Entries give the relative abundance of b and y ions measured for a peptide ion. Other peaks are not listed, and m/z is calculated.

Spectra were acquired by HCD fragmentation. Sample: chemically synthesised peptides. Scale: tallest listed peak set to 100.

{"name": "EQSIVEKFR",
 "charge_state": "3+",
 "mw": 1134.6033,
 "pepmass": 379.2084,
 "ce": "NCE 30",
 "MZ": [175.12,225.64,290.17,322.19,339.70,396.24,439.76,450.28,579.32,678.39,791.48],
 "I": [20.0,5.0,6.0,38.0,67.0,11.0,19.0,63.0,100.0,93.0,4.0],
 "annotation": ["y1","y3++","y4++","y2","y5++","y6++","y7++","y3","y4","y5","y6"]}

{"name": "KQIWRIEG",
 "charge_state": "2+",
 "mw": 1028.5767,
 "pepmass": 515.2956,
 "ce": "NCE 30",
 "MZ": [257.16,318.17,356.72,370.24,413.26,451.25,474.27,477.78,556.32,660.35,712.43,773.43,825.51,901.49],
 "I": [10.0,1.0,5.0,9.0,4.0,2.0,10.0,13.0,2.0,45.0,2.0,100.0,2.0,94.0],
 "annotation": ["b2","y3","b5++","b3","b6++","y7++","y4","b7++","b4","y5","b5","y6","b6","y7"]}

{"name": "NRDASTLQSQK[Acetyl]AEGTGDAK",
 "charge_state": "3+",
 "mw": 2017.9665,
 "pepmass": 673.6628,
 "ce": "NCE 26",
 "MZ": [147.11,218.15,271.15,333.18,379.69,390.20,443.72,457.22,459.73,487.24,491.25,523.76,544.25,548.27,551.27,567.28,631.30,636.32,645.30,671.84,677.31,687.85,736.36,748.35,758.38,815.40,886.44,918.45,973.47,1046.51,1101.53,1133.54,1261.60,1271.63],
 "I": [3.0,14.0,2.0,3.0,11.0,10.0,13.0,7.0,14.0,9.0,6.0,10.0,7.0,42.0,2.0,23.0,8.0,55.0,50.0,7.0,51.0,3.0,6.0,100.0,58.0,2.0,52.0,58.0,14.0,17.0,21.0,45.0,9.0,3.0],
 "annotation": ["y1","y2","b2","y3","b7++","y4","b8++","b4","y9++","b9++","y5","y10++","b5","y6","b10++","y11++","y12++","b11++","b6","b12++","y7","y13++","b13++","y8","b7","b15++","b8","y9","b9","y10","b10","y11","y12","b11"]}

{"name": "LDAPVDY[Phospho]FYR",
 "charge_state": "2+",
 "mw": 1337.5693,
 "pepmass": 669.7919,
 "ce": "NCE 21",
 "MZ": [175.12,229.12,300.16,338.18,397.21,485.25,496.28,520.22,555.74,611.30,613.25,728.28,843.31,942.38,1039.43,1110.47,1225.49],
 "I": [2.0,17.0,18.0,2.0,2.0,2.0,4.0,100.0,65.0,2.0,4.0,4.0,11.0,5.0,31.0,6.0,2.0],
 "annotation": ["y1","b2","b3","y2","b4","y3","b5","y7++","y8++","b6","y9++","y4","y5","y6","y7","y8","y9"]}

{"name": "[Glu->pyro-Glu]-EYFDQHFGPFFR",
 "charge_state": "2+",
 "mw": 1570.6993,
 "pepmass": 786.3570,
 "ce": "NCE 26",
 "MZ": [175.12,322.19,422.17,454.23,469.26,518.26,537.20,566.31,575.78,623.33,649.31,665.26,770.40,802.32,907.46,949.38,1006.41,1035.52,1150.54,1250.53,1397.59],
 "I": [15.0,7.0,11.0,25.0,2.0,23.0,15.0,23.0,15.0,100.0,15.0,3.0,91.0,48.0,42.0,31.0,15.0,6.0,6.0,4.0,5.0],
 "annotation": ["y1","y2","b3","y7++","y3","y8++","b4","y4","y9++","y5","y10++","b5","y6","b6","y7","b7","b8","y8","y9","b10","b11"]}

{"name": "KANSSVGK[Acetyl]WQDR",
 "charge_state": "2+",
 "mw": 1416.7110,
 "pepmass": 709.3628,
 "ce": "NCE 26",
 "MZ": [175.12,200.14,290.15,314.18,418.20,488.25,587.31,604.28,644.34,774.39,814.44,831.41,930.48,1000.52,1017.51,1104.54,1218.59,1243.61,1289.62],
 "I": [34.0,14.0,5.0,5.0,14.0,11.0,30.0,36.0,4.0,6.0,17.0,100.0,36.0,4.0,37.0,37.0,60.0,37.0,64.0],
 "annotation": ["y1","b2","y2","b3","y3","b5","b6","y4","b7","y5","b8","y6","y7","b9","y8","y9","y10","b11","y11"]}

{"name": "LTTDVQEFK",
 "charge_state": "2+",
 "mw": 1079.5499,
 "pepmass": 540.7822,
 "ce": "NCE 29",
 "MZ": [147.11,215.14,294.18,423.22,431.21,433.72,484.24,551.28,650.35,765.38,866.43,967.47],
 "I": [5.0,33.0,14.0,7.0,3.0,4.0,2.0,12.0,21.0,26.0,100.0,36.0],
 "annotation": ["y1","b2","y2","y3","b4","y7++","y8++","y4","y5","y6","y7","y8"]}

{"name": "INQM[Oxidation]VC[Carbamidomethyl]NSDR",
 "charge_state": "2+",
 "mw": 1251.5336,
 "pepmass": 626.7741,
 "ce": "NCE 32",
 "MZ": [175.12,228.13,290.15,356.19,375.66,377.18,449.18,491.22,503.23,513.21,570.23,602.30,651.25,750.32,876.37,897.36,1025.41,1139.46],
 "I": [25.0,28.0,8.0,19.0,3.0,18.0,4.0,32.0,11.0,13.0,13.0,3.0,100.0,77.0,1.0,43.0,28.0,11.0],
 "annotation": ["y1","b2","y2","b3","y6++","y3","y7++","y4","b4","y8++","y9++","b5","y5","y6","b7","y7","y8","y9"]}

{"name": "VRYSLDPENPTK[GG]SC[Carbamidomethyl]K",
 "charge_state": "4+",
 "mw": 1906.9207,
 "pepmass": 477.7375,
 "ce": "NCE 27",
 "MZ": [147.11,253.64,256.18,307.14,310.18,367.70,369.18,392.19,394.18,417.71,419.24,430.53,474.73,506.27,539.25,587.78,619.36,636.31,645.29,734.38,737.36,834.41,948.46,960.48,1077.50],
 "I": [3.0,4.0,6.0,3.0,3.0,14.0,1.0,15.0,13.0,12.0,4.0,2.0,5.0,49.0,3.0,100.0,28.0,13.0,10.0,30.0,3.0,26.0,17.0,1.0,5.0],
 "annotation": ["y1","b4++","b2","y2","b5++","b6++","y5++","y9+++","y3","y6++","b3","y10+++","y7++","b4","y8++","y9++","b5","y4","y10++","b6","y5","y6","y7","b8","y8"]}

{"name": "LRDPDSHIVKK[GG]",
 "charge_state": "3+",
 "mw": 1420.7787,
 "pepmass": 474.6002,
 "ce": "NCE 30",
 "MZ": [261.16,270.19,342.67,369.73,385.22,389.25,411.20,413.25,467.74,470.76,482.27,488.32,517.27,519.29,576.80,581.32,597.30,601.40,684.33,738.46,821.39,825.49,934.47,1033.54],
 "I": [19.0,3.0,1.0,14.0,60.0,19.0,52.0,59.0,23.0,2.0,4.0,38.0,10.0,34.0,2.0,5.0,100.0,35.0,32.0,2.0,15.0,2.0,4.0,4.0],
 "annotation": ["y1","b2","b6++","y5++","b3","y2","b7++","y6++","b8++","y7++","b4","y3","b9++","y8++","y9++","b10++","b5","y4","b6","y5","b7","y6","b8","b9"]}

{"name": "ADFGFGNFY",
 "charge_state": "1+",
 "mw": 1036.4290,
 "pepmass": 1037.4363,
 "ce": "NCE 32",
 "MZ": [182.08,187.07,329.15,334.14,391.16,538.23,595.25,709.29,856.36],
 "I": [13.0,11.0,52.0,28.0,100.0,41.0,33.0,31.0,30.0],
 "annotation": ["y1","b2","y2","b3","b4","b5","b6","b7","b8"]}

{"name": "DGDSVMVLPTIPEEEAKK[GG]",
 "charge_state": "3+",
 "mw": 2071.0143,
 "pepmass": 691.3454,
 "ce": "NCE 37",
 "MZ": [173.06,261.16,288.08,375.11,389.25,460.29,472.74,474.18,589.33,605.22,628.33,704.29,718.37,817.38,847.42,944.47,1057.55,1158.60,1255.65],
 "I": [15.0,23.0,15.0,11.0,33.0,24.0,33.0,9.0,9.0,15.0,3.0,11.0,17.0,4.0,17.0,100.0,4.0,4.0,12.0],
 "annotation": ["b2","y1","b3","b4","y2","y3","y7++","b5","y4","b6","y10++","b7","y5","b8","y6","y7","y8","y9","y10"]}

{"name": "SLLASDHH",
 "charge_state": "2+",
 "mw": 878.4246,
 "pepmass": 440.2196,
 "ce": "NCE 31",
 "MZ": [156.08,201.12,293.14,314.21,495.19,566.23,679.32],
 "I": [73.0,100.0,32.0,12.0,34.0,55.0,34.0],
 "annotation": ["y1","b2","y2","b3","y4","y5","y6"]}